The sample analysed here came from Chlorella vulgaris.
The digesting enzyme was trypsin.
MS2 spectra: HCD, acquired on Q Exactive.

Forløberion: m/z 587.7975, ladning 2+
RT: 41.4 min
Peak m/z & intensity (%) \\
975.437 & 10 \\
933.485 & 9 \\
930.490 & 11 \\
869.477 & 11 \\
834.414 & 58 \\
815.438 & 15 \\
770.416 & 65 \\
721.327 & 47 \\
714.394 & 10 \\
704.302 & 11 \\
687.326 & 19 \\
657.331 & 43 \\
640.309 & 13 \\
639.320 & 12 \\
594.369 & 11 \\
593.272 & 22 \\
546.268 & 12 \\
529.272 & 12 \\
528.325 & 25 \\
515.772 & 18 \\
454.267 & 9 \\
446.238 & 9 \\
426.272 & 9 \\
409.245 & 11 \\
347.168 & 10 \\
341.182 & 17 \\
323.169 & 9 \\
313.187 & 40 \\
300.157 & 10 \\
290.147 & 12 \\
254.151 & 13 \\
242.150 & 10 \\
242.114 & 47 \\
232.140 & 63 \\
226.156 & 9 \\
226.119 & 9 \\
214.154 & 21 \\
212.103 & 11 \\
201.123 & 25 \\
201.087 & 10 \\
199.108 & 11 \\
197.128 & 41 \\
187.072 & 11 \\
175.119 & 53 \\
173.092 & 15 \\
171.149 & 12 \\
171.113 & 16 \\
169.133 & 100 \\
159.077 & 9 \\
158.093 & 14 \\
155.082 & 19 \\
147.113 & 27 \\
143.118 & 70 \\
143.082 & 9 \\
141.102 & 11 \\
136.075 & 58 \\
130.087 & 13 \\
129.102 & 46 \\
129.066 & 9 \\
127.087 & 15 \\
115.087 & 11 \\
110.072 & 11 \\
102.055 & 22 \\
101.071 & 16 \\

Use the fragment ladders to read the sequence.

The neutral mass calculated from the precursor m/z 587.7975 and charge 2+ is 1173.580 Da.

Here is the y series, read from the C-terminus and starting from water plus a proton (19.018):
y1 175.119: +156.101 = R
y2 232.140: +57.021 = G
y3 347.168: +115.028 = D
y4 446.238: +99.070 = V
y5 593.272: +147.034 = M(+15.99)
y6 721.327: +128.055 = Q
y7 834.414: +113.087 = L/I
y8 933.485: +99.071 = V
Interval from the last y ion to the full peptide (MH+): 241.10 = a gap that this step does not resolve

b ions, from the N-terminus, starting at a proton (1.007):
b ion 242.114: +241.107 = a gap that this step does not resolve
b ion 341.182: +99.068 = V
b ion 454.267: +113.085 = L/I

The steps fix [241.107]VLQM[Oxidation]VDGR, where a mass stands for residues that they leave open. Any L could be I.

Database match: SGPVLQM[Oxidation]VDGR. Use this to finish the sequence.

241.107: SGP, 241.106 by calculation
The peptide's calculated mass is 1173.581 Da.

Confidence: confident, 99%
Peak assignments:
101.071,immonium Q
158.093,y1-17
175.119,y1
232.140,y2
242.114,b3
254.151,int(GPV)
313.187,a4
323.169,b4-18
341.182,b4
347.168,y3
426.272,a5
446.238,y4
454.267,b5
515.772,y9^2+
529.272,y5-64
593.272,y5
657.331,y6-64
704.302,y6-17
721.327,y6
770.416,y7-64
834.414,y7
933.485,y8